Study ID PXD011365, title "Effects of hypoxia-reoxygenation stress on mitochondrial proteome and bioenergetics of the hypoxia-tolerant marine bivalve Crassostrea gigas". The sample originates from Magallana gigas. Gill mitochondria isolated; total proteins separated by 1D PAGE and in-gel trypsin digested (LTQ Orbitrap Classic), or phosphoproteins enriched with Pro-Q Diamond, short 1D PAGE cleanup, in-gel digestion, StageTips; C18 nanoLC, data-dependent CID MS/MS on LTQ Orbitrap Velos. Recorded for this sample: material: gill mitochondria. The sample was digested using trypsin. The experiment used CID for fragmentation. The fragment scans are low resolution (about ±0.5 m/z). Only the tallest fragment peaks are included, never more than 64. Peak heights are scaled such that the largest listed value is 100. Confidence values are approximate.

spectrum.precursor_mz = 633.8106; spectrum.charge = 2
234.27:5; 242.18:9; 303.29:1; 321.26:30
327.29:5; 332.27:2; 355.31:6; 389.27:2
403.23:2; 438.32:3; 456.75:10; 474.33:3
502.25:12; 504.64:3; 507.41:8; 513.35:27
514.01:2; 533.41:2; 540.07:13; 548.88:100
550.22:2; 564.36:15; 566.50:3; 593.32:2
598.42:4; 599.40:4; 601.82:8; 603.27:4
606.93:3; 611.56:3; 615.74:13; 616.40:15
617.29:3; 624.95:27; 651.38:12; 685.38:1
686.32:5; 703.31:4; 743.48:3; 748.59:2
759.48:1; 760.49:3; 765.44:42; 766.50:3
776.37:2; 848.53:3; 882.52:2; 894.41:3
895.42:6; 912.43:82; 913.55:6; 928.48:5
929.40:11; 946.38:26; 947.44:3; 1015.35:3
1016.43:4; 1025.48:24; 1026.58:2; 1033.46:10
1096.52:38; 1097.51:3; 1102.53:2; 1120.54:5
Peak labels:
234.27 → y2
321.26 → y3
507.41 → y4
564.36 → y5
651.38 → y6
765.44 → y7
912.43 → y8
456.75 → y8(2+)
1025.48 → y9
513.35 → y9(2+)
1096.52 → y10
548.88 → y10(2+)
242.18 → b3
355.31 → b4
502.25 → b5
616.40 → b6
703.31 → b7
760.49 → b8
946.38 → b9
1033.46 → b10
1120.54 → b11
894.41 → y8-18
895.42 → y8-17
540.07 → y10-18(2+)
685.38 → b7-18
686.32 → b7-17
743.48 → b8-17
928.48 → b9-18
929.40 → b9-17
1016.43 → b10-17
1102.53 → b11-18
327.29 → a4
474.33 → a5
624.95 → precursor-18(2+)
617.29 → b6 M+1
766.50 → y7 M+1
913.55 → y8 M+1
947.44 → b9 M+1
1026.58 → y9 M+1
1097.51 → y10 M+1
Proposed sequence: AVAIM(ox)NSGWSSK, probability 99%
Mods: oxidation on M5
Precursor mass error: -0.6 ppm
Intensity explained: 89%
Bond coverage: 10 of 11
Neutral mass: 1265.607 Da
Residues the ladder does not order: A1-V2